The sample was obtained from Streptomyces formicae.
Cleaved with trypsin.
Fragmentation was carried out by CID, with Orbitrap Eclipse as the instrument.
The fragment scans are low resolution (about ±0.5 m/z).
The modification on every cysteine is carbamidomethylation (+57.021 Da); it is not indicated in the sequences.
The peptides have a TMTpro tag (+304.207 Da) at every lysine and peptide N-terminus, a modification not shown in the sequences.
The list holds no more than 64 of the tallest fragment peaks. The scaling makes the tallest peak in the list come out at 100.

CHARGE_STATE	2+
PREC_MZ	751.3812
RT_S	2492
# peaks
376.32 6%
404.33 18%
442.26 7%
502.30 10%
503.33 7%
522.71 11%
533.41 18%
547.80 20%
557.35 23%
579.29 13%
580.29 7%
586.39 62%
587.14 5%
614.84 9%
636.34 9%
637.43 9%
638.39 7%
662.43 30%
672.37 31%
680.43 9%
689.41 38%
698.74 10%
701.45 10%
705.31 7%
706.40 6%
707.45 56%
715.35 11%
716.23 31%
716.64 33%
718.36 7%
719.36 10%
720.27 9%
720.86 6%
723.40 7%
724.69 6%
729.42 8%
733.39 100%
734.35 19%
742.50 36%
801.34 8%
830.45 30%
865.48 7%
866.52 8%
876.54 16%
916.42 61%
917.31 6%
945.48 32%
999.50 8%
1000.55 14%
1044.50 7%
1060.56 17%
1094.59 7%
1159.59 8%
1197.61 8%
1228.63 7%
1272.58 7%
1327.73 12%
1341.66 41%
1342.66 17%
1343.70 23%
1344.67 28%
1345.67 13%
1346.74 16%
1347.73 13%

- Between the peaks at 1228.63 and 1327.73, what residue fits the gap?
  Gap 99.10: valine (V), residue mass 99.07.

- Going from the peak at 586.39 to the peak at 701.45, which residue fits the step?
  Here the gap is 115.06, a match for aspartate (D) with its residue mass of 115.03.

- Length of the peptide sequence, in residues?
  Number of residues: 10.

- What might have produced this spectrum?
  - HDDEDQLAVR - 0.99

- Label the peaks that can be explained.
  586.39: y5, 701.45: y6 +D, 830.45: y7 +E, 945.48: y8 +D, 1060.56: y9 +D, 442.26: b1 +H, 557.35: b2 +D, 672.37: b3 +D, 801.34: b4 +E, 916.42: b5 +D, 1044.50: b6 +Q, 579.29: b7^2 +L, 1228.63: b8 +A, 614.84: b8^2, 1327.73: b9 +V, 742.50: precursor-H2O^2, 917.31: b5+i